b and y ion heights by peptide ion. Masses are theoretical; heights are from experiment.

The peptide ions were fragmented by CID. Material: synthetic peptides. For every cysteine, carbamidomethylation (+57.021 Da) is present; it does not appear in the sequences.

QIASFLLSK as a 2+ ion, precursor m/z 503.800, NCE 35
234.145;33.3 [y_2]
242.150;22.2 [b_2]
347.229;44.4 [y_3]
383.229;100.0 [y_7²⁺]
460.313;77.8 [y_4]
607.381;88.9 [y_5]
694.413;55.6 [y_6]
765.451;66.7 [y_7]

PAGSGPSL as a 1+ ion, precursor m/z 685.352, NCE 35
219.134;3.0 [y_2]
226.119;9.0 [b_3]
313.151;23.0 [b_4]
316.187;50.0 [y_3]
370.172;28.0 [b_5]
373.208;40.0 [y_4]
460.240;27.0 [y_5]
467.225;15.0 [b_6]
517.262;100.0 [y_6]
554.257;31.0 [b_7]
588.299;34.0 [y_7]

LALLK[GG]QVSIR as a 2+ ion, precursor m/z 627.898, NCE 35
185.128;4.0 [b_2]
288.203;16.0 [y_2]
298.213;18.0 [b_3]
301.685;2.0 [y_5²⁺]
327.221;2.0 [b_5²⁺]
375.235;63.0 [y_3]
391.250;2.0 [b_6²⁺]
411.297;5.0 [b_4]
422.754;18.0 [y_6²⁺]
440.784;4.0 [b_7²⁺]
474.303;28.0 [y_4]
479.296;39.0 [y_7²⁺]
484.300;5.0 [b_8²⁺]
535.838;100.0 [y_8²⁺]
540.842;6.0 [b_9²⁺]
571.356;80.0 [y_9²⁺]
602.362;56.0 [y_5]
653.434;27.0 [b_5]
781.493;17.0 [b_6]
844.500;58.0 [y_6]
880.561;47.0 [b_7]
957.584;20.0 [y_7]
967.594;10.0 [b_8]
1070.668;8.0 [y_8]
1080.678;21.0 [b_9]

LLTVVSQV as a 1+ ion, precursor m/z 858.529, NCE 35
328.223;7.1 [b_3]
333.177;3.5 [y_3]
427.292;20.0 [b_4]
432.245;22.4 [y_4]
526.360;54.1 [b_5]
531.314;17.7 [y_5]
613.392;20.0 [b_6]
632.361;14.1 [y_6]
741.451;100.0 [b_7]

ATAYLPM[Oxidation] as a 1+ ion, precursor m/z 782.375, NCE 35
263.106;100.0 [y_2]
376.190;12.0 [y_3]
407.193;2.0 [b_4]
520.277;26.0 [b_5]
539.253;7.0 [y_4]
610.291;2.0 [y_5]
617.329;4.0 [b_6]

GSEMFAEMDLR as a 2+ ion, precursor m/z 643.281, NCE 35
274.103;7.6 [b_3]
288.203;14.1 [y_2]
403.230;33.7 [y_3]
405.144;15.2 [b_4]
441.213;3.3 [y_7²⁺]
506.733;3.3 [y_8²⁺]
534.270;58.7 [y_4]
552.212;34.8 [b_5]
571.254;14.1 [y_9²⁺]
614.770;35.9 [y_10²⁺]
623.249;29.3 [b_6]
663.313;55.4 [y_5]
734.350;100.0 [y_6]
752.292;20.7 [b_7]
881.419;67.4 [y_7]
883.332;23.9 [b_8]
998.359;13.0 [b_9]
1012.459;23.9 [y_8]
1111.443;16.3 [b_10]
1141.502;2.2 [y_9]